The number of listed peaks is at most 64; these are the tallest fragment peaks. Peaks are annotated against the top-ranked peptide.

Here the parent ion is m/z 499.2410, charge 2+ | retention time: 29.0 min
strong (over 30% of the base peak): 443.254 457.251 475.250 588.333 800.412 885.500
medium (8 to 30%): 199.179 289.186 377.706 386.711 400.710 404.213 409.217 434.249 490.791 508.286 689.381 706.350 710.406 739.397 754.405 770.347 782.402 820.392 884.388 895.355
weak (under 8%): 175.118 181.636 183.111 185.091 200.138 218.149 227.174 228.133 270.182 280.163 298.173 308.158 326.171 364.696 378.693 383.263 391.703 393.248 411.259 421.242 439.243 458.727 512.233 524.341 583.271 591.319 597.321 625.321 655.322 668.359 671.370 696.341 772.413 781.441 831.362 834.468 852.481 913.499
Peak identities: [(175.118, "y_1 +R"), (409.217, "y_3 +SF"), (508.286, "y_4 +V"), (655.322, "y_5 +M[Oxidation]"), (770.347, "y_6 +D"), (884.388, "y_7 +N"), (228.133, "b_2 +LN"), (591.319, "y_5-64"), (706.350, "y_6-64"), (820.392, "y_7-64"), (200.138, "a_2")]
Sequence: LNDM[Oxidation]VSFR
Confidence: 90%
Modified residues: oxidation on M4
Bond coverage: 6 of 7
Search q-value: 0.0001
Organism: Saccharomyces cerevisiae
Measured neutral mass: 996.467 Da
Residues whose order the peaks leave open: S6-F7

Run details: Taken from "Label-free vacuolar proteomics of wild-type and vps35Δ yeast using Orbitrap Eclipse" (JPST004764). Taxonomy: Saccharomyces cerevisiae. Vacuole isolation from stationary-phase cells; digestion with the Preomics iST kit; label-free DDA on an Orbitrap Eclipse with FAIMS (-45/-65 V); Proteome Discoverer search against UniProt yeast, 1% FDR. Sample conditions: strain: BY4741; material: isolated vacuoles; genotype: vps35 deletion; time: stationary phase. Proteins were proteolysed with trypsin. How were the spectra acquired? On Orbitrap Eclipse, using HCD.